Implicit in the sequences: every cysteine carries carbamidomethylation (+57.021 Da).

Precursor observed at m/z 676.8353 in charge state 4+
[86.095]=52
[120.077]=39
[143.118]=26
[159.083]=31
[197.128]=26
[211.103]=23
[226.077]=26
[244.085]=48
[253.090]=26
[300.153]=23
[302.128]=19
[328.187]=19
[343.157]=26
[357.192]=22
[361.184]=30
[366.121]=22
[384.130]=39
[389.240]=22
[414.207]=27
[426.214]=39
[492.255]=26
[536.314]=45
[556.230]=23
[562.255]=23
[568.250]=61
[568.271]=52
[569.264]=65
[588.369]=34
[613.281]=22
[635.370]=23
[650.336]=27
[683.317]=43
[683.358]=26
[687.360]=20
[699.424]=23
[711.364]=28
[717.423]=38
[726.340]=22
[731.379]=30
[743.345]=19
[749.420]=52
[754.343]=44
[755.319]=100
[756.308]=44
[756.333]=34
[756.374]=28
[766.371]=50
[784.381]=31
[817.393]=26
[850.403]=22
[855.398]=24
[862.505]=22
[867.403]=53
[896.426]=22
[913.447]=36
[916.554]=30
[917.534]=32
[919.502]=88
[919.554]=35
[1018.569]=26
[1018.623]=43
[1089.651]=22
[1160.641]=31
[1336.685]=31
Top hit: AVENPTATEIQDVCSAVGLNVFLEK [good]
Molecular formula: C117H190N30O41S
Monoisotopic mass: 2703.3425 Da
Error: -11.2 ppm
Intensity explained: 18%
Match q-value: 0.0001
Taxon: Homo sapiens
Residues whose order the peaks leave open: A1-E3, N4-T8, E9-V13, C14-S15, A16-G18, L23-K25
Peak labels:
| m/z | ion |
|---|---|
| 86.095 | imm(L/I) |
| 749.420 | y6 |
| 766.371 | b8-H2O |
| 536.314 | y4 |
| 784.381 | b8 |
| 1336.685 | y12 |
| 143.118 | a2 |
| 635.370 | y5 |
| 300.153 | b3 |
| 862.505 | y7 |
| 1089.651 | y10 |
| 389.240 | y3 |

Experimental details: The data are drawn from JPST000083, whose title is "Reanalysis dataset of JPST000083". The sample material stems from Homo sapiens. The sample: strain: 414C2 induced pluripotent stem cell line; material: cells. Digestion protease: trypsin. Measurements were performed with TripleTOF 5600 as the instrument.